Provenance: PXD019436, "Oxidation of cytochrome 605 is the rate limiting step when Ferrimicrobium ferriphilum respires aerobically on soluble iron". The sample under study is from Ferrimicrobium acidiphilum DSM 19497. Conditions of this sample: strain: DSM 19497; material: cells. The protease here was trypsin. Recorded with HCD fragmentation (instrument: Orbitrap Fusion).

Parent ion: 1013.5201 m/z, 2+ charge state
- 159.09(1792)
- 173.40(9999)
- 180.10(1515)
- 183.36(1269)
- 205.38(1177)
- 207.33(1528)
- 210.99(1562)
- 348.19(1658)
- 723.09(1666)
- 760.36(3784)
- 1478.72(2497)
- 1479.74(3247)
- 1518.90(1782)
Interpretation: LAYLSPPYFLTPVASSWN (confidence 60%); or none of these (confidence 40%)
Measured neutral mass: 2025.026 Da
Peak labels: 760.36 -> y7 | 1479.74 -> y13 13C | 1478.72 -> y13 | 159.09 -> W immonium | 348.19 -> b3